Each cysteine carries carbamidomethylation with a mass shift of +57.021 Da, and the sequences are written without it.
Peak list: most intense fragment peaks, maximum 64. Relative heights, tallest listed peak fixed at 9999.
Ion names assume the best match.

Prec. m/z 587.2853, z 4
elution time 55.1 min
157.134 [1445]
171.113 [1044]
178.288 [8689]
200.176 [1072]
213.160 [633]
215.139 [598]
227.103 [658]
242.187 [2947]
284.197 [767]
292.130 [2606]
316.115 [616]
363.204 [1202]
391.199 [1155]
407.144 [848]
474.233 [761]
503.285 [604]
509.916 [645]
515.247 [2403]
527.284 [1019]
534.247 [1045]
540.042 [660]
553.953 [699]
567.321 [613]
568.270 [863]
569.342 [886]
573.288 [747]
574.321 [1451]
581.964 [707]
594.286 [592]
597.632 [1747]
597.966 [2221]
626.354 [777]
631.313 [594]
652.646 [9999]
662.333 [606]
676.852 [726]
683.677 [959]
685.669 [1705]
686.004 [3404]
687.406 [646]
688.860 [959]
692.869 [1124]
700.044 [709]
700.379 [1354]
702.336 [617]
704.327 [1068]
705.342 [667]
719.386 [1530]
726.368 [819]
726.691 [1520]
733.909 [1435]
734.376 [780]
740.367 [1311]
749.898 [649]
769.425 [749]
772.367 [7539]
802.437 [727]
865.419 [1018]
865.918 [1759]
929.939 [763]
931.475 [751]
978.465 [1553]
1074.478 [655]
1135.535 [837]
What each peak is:
y9^2	534.247
y13^2	772.367
y13^3	515.247
y15^2	865.419
y16^2	929.939
y17^2	978.465
y17^3	652.646
y18^3	685.669
b3	292.130
b4	391.199
b7	704.327
y13-CH4SO^2	740.367
b12-H2O^2	631.313
a4	363.204
y18^3+i	686.004
y15^2+i	865.918
Leading candidate: AGYVPESVPLEHHM(ox)FGMMLGK
Reliability: unlikely, 35%
Lower-ranked matches: AGYVPESVPLEHHMFGMM(ox)LGK (unlikely, 30%); AGYVPESVPLEHHMFGM(ox)MLGK (unlikely, 25%)
Protein: Arginine--tRNA ligase (argS, Q8XCH2); Organism: Escherichia coli

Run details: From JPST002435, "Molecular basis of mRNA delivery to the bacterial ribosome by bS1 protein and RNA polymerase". Sample species: Escherichia coli. Sample conditions: fraction: peptide SEC fraction 8. The enzyme used for digestion was trypsin. Instrument and fragmentation method: Orbitrap Fusion Lumos, HCD.